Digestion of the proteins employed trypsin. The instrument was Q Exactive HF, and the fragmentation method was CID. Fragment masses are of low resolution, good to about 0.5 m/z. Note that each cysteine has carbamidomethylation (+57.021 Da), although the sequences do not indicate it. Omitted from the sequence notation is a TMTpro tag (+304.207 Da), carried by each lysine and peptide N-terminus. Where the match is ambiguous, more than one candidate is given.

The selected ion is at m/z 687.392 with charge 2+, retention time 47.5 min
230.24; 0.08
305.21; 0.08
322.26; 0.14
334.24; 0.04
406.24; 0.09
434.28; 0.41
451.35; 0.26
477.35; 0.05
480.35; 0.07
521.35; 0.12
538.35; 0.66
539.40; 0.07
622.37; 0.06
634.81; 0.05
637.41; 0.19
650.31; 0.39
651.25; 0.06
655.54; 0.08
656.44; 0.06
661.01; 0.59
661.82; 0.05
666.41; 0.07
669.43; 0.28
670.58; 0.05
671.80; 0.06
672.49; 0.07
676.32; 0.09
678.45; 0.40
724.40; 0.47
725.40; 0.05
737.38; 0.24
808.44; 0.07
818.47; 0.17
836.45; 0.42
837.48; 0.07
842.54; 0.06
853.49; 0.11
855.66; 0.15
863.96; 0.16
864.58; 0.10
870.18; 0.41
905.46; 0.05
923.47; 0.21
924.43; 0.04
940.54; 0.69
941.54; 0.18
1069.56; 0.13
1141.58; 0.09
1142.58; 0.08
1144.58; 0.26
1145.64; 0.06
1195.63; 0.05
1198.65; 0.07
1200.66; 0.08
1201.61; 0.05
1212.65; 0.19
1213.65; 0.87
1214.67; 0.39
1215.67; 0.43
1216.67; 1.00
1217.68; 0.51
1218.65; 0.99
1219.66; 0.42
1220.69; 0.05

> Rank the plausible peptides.
ESESVSK
Confidence: 99%
Other contenders: nothing close

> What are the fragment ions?
y6 = 940.54, y2 = 538.35, y4 = 724.40, b5 = 836.45, b1 = 434.28, parent-18^2 = 678.45, b3 = 650.31, y1 = 451.35, b4 = 737.38, b6 = 923.47, y3 = 637.41, y6+i = 941.54, b5-18 = 818.47, b2 = 521.35, y5 = 853.49, a1 = 406.24, y2+i = 539.40, a5 = 808.44, b5+i = 837.48, b3+i = 651.25, a3 = 622.37, y4+i = 725.40, b6-18 = 905.46, b6+i = 924.43

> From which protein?
Protein ecdysoneless homolog (ECD, O95905), residues 435 to 441.

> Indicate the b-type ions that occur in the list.
b1, b2, b3, b4, b5 and b6.

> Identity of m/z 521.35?
The signal at m/z 521.35 is annotated b2: the first 2 residues (ES), charge 1+.

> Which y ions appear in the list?
y1, y2, y3, y4, y5 and y6.